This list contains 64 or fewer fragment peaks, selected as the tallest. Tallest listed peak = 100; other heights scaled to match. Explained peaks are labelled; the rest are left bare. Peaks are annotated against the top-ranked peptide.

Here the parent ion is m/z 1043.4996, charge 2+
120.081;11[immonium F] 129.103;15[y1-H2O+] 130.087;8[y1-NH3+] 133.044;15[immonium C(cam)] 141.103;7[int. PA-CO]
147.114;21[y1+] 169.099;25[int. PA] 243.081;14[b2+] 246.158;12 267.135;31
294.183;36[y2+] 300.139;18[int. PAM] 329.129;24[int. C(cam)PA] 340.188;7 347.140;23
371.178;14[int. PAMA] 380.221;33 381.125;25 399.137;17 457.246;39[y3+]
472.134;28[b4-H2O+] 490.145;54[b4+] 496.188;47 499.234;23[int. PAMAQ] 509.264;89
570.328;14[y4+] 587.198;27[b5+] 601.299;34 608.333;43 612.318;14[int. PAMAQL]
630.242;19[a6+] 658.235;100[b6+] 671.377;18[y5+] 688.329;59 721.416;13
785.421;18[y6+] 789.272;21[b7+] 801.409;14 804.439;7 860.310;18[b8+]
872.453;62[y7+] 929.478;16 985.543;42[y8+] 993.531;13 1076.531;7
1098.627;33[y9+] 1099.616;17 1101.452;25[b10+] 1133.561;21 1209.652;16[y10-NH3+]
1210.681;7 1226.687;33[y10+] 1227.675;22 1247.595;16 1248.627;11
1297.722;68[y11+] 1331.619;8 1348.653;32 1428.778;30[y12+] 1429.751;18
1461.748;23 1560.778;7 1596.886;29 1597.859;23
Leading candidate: (pyro)-QMSC(cam)PAMAQLLSNTLYFK 0.99
Calculated mass: 2084.9733 Da
Precursor mass error: +5.4 ppm
Intensity explained: 56%
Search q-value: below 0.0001
Neutral mass: 2084.985 Da
Residues whose order the peaks leave open: Q1-M2, S3-C4

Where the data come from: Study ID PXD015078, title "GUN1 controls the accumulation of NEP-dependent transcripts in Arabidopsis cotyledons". The sample derives from Arabidopsis thaliana. Sample details: strain: Col-0; genotype: wild type; material: seedlings (cotyledons); treatment: lincomycin; time: 6 days after sowing; extract: soluble protein fraction. Proteins were cut into peptides with trypsin. The data come from Q Exactive.